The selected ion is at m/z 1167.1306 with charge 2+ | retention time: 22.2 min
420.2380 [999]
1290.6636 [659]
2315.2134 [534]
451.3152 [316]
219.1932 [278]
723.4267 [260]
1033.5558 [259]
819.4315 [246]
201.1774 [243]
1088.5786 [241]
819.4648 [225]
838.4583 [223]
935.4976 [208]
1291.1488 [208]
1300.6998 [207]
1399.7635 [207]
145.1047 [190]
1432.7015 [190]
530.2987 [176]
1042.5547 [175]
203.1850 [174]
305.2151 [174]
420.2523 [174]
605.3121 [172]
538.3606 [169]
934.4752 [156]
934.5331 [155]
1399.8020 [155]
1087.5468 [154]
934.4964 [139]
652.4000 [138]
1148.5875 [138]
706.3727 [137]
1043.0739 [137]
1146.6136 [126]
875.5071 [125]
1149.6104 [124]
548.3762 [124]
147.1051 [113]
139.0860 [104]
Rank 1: [+304.2054]-N[+0.9840]GQTLN[+0.9840]VLVSYDANSK[+304.2054]
Confidence: secure, 99%
Modified residues: an iTRAQ 8-plex tag on the N-terminus, deamidation on N1, deamidation on N6 and an iTRAQ 8-plex tag on K16; Formula: C87[13C]14H165N25[15N]2O35; Observed mass: 2332.247 Da
Peak annotations: 420.2380 -> b1; 451.3152 -> y1; 538.3606 -> y2; 605.3121 -> b3; 652.4000 -> y3; 706.3727 -> b4; 723.4267 -> y4; 819.4648 -> b5; 838.4583 -> y5; 934.4752 -> b6; 1033.5558 -> b7; 1146.6136 -> b8; 1300.6998 -> y9; 1399.7635 -> y10

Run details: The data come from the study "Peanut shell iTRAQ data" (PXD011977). The sample was prepared from Arachis hypogaea. Proteins were cut into peptides with trypsin. Data acquired on TripleTOF 5600.